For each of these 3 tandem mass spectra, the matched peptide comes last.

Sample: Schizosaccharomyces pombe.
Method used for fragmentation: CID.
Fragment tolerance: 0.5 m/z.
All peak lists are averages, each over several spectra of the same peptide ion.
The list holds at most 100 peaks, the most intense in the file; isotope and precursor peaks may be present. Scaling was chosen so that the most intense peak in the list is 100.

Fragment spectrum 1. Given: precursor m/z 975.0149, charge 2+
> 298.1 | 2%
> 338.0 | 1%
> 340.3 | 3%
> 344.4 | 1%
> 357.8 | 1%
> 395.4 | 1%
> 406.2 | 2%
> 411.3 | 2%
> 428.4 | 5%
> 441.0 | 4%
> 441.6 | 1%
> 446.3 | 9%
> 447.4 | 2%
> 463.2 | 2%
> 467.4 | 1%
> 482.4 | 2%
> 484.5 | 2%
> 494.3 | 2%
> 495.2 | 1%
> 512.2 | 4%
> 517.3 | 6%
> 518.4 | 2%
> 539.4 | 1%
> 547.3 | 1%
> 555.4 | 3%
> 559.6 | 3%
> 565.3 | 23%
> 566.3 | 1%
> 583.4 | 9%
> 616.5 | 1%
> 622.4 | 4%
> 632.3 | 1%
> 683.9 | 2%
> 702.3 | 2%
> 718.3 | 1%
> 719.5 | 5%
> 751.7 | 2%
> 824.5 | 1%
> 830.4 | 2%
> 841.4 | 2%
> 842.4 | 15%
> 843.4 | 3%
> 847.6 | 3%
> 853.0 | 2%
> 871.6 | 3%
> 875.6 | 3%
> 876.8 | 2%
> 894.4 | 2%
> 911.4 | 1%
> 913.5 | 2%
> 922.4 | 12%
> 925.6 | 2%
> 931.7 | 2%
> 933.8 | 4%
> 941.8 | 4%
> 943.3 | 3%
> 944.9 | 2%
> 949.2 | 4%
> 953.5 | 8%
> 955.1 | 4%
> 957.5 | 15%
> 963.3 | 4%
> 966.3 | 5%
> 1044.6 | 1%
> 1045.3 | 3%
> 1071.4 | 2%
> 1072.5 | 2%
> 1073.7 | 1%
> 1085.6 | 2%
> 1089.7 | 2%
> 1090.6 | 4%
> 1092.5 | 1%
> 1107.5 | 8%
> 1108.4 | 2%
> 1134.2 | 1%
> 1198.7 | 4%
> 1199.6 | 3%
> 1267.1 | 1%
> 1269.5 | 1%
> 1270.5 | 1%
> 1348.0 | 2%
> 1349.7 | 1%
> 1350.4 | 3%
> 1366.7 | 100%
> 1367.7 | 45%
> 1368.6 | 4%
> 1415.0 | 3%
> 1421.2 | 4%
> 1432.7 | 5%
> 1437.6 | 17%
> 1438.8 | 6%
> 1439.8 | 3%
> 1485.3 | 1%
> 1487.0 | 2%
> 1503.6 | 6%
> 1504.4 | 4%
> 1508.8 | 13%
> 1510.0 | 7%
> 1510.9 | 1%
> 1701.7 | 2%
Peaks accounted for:
- y4, 446.3
- y5, 517.3
- y8, 842.4
- y11, 1198.7
- y13, 1366.7
- y14, 1437.6
- y14^2, 719.5
- y15, 1508.8
- b5, 512.2
- b6, 583.4
- b11, 1107.5
- b14, 1432.7
- b15, 1503.6
- y9-18, 953.5
- b5-18, 494.3
- b6-18, 565.3
- b11-17, 1090.6
- a6, 555.4
- y4 isotope, 447.4
- y5 isotope, 518.4
- b6-18 isotope, 566.3
- y8 isotope, 843.4
- b11 isotope, 1108.4
- y11 isotope, 1199.6
- y13 isotope, 1367.7
- b15 isotope, 1504.4
- y15 isotope, 1510.0
Proposed peptide: TPEIAAPANIEPEVAPTTK (99%)
Chemical formula: C86H141N21O30 | Backbone bonds with an ion: 7 of 18

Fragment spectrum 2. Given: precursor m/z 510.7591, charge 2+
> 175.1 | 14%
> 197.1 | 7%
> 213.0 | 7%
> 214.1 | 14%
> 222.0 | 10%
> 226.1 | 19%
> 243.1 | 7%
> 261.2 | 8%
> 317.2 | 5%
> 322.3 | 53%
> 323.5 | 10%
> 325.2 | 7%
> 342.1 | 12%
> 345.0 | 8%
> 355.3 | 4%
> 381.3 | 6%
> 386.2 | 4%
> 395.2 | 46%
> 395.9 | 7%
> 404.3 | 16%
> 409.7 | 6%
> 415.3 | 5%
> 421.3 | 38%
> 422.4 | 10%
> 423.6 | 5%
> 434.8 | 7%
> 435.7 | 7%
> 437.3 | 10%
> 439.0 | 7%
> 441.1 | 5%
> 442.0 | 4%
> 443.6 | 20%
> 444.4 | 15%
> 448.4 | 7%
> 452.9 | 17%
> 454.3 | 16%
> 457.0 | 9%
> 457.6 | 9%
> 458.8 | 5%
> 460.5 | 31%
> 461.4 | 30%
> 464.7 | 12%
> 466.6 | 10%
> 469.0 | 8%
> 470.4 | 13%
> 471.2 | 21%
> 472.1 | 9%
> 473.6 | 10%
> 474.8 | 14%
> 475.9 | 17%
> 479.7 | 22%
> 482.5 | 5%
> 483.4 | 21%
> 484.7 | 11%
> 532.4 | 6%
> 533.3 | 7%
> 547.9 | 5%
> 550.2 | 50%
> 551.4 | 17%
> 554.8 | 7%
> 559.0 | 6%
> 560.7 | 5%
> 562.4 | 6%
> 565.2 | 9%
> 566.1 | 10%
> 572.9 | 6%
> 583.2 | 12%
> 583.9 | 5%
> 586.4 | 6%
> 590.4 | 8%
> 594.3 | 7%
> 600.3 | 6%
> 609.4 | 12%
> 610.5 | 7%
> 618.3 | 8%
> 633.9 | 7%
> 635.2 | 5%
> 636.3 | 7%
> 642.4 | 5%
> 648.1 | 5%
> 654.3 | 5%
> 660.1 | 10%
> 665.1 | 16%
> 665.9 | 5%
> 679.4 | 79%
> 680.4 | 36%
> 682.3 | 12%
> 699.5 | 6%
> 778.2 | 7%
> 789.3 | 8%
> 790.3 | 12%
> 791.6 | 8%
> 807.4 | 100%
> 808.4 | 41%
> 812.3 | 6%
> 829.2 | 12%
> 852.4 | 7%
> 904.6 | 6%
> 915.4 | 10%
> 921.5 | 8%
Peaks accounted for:
- y1, 175.1
- y2, 322.3
- y3, 421.3
- y4, 550.2
- y5, 679.4
- y6, 807.4
- y7, 921.5
- b2, 214.1
- b3, 342.1
- b4, 471.2
- b5, 600.3
- y4-17, 533.3
- y6-18, 789.3
- y6-18^2, 395.2
- b2-17, 197.1
- b3-17, 325.2
- b5-17, 583.2
- b6-17, 682.3
- y6^2 or y3-17, 404.3
- y3 isotope, 422.4
- b4 isotope, 472.1
- y5 isotope, 680.4
- y6 isotope, 808.4
Proposed peptide: VNQEEVFR (99%)
Chemical formula: C44H69N13O15 | Backbone bonds with an ion: 7 of 7

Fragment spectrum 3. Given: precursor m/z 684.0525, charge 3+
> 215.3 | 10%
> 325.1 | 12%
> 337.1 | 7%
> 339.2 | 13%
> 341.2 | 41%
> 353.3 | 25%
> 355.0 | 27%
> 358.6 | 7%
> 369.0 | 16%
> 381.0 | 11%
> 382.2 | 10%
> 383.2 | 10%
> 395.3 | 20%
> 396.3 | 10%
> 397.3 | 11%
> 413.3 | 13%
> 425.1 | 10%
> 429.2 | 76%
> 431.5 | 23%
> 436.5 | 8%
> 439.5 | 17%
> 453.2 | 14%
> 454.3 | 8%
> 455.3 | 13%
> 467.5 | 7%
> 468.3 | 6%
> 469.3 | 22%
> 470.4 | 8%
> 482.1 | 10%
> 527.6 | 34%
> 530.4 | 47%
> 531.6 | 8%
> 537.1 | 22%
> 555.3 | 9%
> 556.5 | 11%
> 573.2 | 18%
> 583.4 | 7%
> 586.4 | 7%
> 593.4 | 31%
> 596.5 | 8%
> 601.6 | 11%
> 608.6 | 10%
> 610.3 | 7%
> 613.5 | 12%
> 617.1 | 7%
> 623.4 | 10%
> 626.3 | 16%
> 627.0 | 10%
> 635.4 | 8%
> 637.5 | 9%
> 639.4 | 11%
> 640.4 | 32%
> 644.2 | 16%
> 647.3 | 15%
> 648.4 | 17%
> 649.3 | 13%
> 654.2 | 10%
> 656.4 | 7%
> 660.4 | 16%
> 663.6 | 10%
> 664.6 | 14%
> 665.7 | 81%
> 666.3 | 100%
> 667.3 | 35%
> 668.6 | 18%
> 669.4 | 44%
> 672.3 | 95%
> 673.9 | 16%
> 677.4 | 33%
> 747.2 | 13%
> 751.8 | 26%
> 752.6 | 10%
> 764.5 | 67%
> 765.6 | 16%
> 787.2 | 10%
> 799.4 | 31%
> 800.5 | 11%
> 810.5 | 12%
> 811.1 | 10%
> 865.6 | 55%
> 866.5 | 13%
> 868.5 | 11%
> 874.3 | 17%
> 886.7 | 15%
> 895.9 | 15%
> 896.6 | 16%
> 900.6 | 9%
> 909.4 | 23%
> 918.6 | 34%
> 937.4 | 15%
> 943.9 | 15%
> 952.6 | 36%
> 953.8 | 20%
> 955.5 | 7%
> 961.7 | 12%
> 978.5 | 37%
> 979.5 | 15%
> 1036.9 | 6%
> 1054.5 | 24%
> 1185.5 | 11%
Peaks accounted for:
- y4, 431.5
- y5, 530.4
- y6, 677.4
- y7, 764.5
- y8, 865.6
- y9, 978.5
- y18^2, 918.6
- b2, 215.3
- b6, 573.2
- b8, 799.4
- b11^2, 537.1
- b12^2, 593.4
- b13^2, 644.2
- b16^2, 810.5
- b19^2, 952.6
- y4-18, 413.3
- y6-17, 660.4
- b6-18, 555.3
- b9-18, 868.5
- b10-18, 955.5
- y5 isotope, 531.6
- y7 isotope, 765.6
- b8 isotope, 800.5
- y8 isotope, 866.5
- y9 isotope, 979.5
Proposed peptide: VDASSLILSSVLTSFVNGLK (99%)
Chemical formula: C92H156N22O30 | Backbone bonds with an ion: 10 of 19